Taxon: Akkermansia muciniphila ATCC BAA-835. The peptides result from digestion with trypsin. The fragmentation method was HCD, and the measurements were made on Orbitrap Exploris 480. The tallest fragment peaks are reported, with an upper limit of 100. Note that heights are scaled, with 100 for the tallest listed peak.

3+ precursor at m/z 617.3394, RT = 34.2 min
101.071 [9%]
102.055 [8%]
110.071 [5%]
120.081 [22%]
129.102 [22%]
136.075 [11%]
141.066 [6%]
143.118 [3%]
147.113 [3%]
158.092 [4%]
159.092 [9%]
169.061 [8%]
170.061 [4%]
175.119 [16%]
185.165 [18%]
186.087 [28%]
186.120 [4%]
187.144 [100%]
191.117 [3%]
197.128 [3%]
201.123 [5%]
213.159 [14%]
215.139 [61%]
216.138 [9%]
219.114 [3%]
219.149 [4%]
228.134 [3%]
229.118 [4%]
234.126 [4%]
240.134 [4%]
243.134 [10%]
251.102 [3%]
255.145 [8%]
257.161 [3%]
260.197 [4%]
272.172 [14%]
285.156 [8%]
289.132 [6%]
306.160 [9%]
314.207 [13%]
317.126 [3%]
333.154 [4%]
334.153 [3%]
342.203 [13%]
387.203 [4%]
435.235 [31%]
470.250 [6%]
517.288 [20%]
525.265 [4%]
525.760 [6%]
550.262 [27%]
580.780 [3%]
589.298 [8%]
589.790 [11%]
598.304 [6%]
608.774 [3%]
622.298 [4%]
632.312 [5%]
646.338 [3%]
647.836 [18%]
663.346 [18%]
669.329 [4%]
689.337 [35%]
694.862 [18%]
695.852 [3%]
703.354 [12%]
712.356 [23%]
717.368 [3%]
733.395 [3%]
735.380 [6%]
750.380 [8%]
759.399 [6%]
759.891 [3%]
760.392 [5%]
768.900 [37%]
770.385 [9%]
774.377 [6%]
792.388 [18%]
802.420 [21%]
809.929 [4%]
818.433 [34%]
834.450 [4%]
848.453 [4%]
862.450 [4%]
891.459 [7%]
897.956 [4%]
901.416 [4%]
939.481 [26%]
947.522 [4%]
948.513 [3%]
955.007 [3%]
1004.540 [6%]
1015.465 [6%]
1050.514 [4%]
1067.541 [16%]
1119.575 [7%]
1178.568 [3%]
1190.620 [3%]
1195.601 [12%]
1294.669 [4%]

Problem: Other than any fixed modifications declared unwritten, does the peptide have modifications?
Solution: Modifications to report: none.

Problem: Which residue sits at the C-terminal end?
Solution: Arginine, R.

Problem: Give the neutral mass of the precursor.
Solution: 1848.996 Da, obtained as 3 × (m/z − 1.00728).

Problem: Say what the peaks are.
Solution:
ion	m/z
y1 +R	175.119
y4 +GWV	517.288
y5 +D	632.312
y6 +G	689.337
y7 +I	802.420
y8 +H	939.481
y9 +Q	1067.541
y10 +Q	1195.601
y10^2	598.304
y11 +V	1294.669
y11^2	647.836
y12^2 +E	712.356
y13^2 +L	768.900
y14^2 +V	818.433
b2 +TL	215.139
b3 +V	314.207
y1-17	158.092
y2-17	257.161
y9-17	1050.514
y9-18^2	525.265
y9-17^2	525.760
y10-17	1178.568
y10-18^2	589.298
y10-17^2	589.790
y12-18^2	703.354
y13-18^2	759.891
y13-17^2	760.392
b2-18	197.128
a2	187.144
LV-28 internal	185.165
EV-28 internal	201.123
LV internal	213.159
VQ internal	228.134
EV internal	229.118
LE internal	243.134
VLE internal	342.203
imm Q	101.071
imm E	102.055
imm H	110.071
imm W	159.092

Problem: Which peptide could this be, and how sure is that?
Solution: TLVLEVQQHIGDGWVR, very high
Probable second peptide in the scan: ANVFSKPDFQKEAQKNFVLVELDYPR (5+), giving b2 186.087, y2 272.172, b3 285.156, y3 435.235, y4 550.262, y5 663.346, y6 792.388, y7 891.459, y8 1004.540